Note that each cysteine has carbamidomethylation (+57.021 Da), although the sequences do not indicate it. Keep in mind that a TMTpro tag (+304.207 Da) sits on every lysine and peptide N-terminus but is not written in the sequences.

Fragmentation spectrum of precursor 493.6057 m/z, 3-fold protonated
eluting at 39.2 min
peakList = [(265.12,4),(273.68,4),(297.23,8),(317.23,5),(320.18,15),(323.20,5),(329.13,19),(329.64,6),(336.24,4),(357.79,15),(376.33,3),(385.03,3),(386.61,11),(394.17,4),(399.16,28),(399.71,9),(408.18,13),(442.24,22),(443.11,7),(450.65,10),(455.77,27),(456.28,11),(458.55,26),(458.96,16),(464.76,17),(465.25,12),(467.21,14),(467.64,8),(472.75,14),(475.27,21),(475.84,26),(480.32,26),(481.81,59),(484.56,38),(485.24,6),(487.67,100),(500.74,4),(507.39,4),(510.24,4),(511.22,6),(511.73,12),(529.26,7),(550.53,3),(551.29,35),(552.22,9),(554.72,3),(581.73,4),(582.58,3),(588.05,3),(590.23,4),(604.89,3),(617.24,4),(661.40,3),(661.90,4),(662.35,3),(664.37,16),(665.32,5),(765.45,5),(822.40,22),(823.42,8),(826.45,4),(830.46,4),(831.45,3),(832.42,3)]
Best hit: HSQGTLAYAAR [0.99]
Monoisotopic mass: 1477.7962 Da
Precursor error: -0.6 ppm
Intensity explained: 48%
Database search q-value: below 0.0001
Protein match: Cys-tRNA(Pro) deacylase YbaK (KY5_4240c, A0A291QCF5)
Position in protein: 136-146
Residues the ladder does not order: A9-R11
Peak identities:
y3 317.23
y4 480.32
y5 551.29
y6 664.37
y7 765.45
y8 822.40
y9^2 475.84
b1 442.24
b2 529.26
b3^2 329.13
b4^2 357.79
b5^2 408.18
b6^2 464.76
b6-H2O^2 455.77
prec-H2O^3 487.67
b1 13C 443.11
y5 13C 552.22
y6 13C 665.32
y8 13C 823.42

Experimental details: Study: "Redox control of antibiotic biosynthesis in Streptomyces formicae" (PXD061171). Sample organism: Streptomyces formicae. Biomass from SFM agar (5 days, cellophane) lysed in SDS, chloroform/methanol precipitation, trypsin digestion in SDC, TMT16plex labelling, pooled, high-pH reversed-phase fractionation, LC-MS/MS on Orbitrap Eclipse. Sample conditions: material: whole-cell biomass; medium: SFM agar; time: 5 days growth. The peptides result from digestion with trypsin. Note that the data were acquired on Orbitrap Eclipse with CID fragmentation. Fragments were measured at unit resolution, so match them within 0.5 m/z.